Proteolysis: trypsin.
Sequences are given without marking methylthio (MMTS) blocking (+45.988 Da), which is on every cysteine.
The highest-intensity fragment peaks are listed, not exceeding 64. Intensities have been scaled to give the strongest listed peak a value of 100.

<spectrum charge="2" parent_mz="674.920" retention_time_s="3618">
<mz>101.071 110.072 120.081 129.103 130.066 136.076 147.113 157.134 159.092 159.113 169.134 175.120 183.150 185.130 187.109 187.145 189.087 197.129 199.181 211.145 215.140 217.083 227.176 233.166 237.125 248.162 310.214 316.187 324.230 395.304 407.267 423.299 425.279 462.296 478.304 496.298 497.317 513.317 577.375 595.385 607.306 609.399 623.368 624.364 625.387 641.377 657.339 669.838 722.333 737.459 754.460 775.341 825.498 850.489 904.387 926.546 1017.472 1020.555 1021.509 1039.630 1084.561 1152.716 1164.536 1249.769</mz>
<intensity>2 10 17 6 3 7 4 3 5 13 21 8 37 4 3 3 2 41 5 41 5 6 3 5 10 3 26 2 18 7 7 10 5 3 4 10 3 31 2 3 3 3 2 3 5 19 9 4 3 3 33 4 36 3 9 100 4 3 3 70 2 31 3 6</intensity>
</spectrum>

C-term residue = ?
The residue is arginine (R).

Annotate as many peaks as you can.
175.12 y1, 513.32 y4, 641.38 y5, 754.46 y6, 825.50 y7, 926.55 y8, 1039.63 y9, 1152.72 y10, 1249.77 y11, 625.39 y11^2+, 197.13 b2, 310.21 b3, 423.30 b4, 595.39 b6, 577.38 b6-H2O, 169.13 a2, 395.30 a4, 157.13 AL-CO internal, 183.15 PI-CO internal, 185.13 AL internal, 187.15 IT-CO internal, 199.18 II-CO internal, 211.15 PI internal, 215.14 IT internal, 227.18 II internal, 324.23 PII internal, 425.28 PIIT internal, 609.40 PIITAL internal, 101.07 Q immonium

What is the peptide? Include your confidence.
VPIITALQPLQR
Posterior probability: 99%
Next best: nothing close